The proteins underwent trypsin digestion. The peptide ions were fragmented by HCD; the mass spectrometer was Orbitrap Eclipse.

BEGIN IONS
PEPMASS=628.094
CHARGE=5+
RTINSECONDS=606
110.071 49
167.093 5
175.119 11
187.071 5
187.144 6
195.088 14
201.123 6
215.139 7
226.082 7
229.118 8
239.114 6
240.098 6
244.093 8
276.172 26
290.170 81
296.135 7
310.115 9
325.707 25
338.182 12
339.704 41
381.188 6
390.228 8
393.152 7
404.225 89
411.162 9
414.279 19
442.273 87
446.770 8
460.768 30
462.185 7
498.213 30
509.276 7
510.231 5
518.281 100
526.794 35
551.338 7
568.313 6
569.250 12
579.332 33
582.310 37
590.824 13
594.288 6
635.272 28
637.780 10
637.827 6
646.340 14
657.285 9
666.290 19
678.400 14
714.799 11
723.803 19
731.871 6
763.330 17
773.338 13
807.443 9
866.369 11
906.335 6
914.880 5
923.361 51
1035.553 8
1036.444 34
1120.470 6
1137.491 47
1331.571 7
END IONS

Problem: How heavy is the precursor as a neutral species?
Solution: 3135.434 Da, found by subtracting 1.00728 from the m/z and multiplying the difference by 5.

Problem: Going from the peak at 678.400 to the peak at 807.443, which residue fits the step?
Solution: Subtraction gives 129.043, which matches the residue mass of glutamate (E) (129.043).

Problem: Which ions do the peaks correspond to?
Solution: imm H (110.071) | int GH-CO (167.093) | y(1) (175.119) | int GE (187.071) | int TI-CO (187.144) | int GH (195.088) | int VE-CO (201.123) | int TI (215.139) | int VE (229.118) | int HT (239.114) | int DQ (244.093) | b(2)^2 (290.170) | int GHT (296.135) | int DGH (310.115) | y(2) (338.182) | b(3)^2 (339.704) | b(4)^2 (404.225) | int DGHT (411.162) | a(1) (414.279) | b(1) (442.273) | b(5)^2 (460.768) | y(6)^2 (462.185) | y(3) (498.213) | b(6)-H2O^2 (509.276) | b(6)^2 (518.281) | a(2) (551.338) | y(8)^2 (569.250) | b(2) (579.332) | b(7)^2 (582.310) | y(4) (635.272) | y(9)^2 (637.780) | b(8)-NH3^2 (637.827) | b(8)^2 (646.340) | y(10)-H2O^2 (657.285) | y(10)^2 (666.290) | b(3) (678.400) | y(11)-H2O^2 (714.799) | y(11)^2 (723.803) | b(10)^2 (731.871) | y(5) (763.330) | y(12)^2 (773.338) | b(4) (807.443) | y(14)^2 (866.369) | y(6)-NH3 (906.335) | y(15)-NH3^2 (914.880) | y(6) (923.361) | b(6) (1035.553) | y(7) (1036.444) | y(8)-NH3 (1120.470) | y(8) (1137.491) | y(10) (1331.571)

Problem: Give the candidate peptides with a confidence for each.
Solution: (tmtpro)-HHVELDQQNGEVDGHTIC(cam)QHC(cam)YR (confident)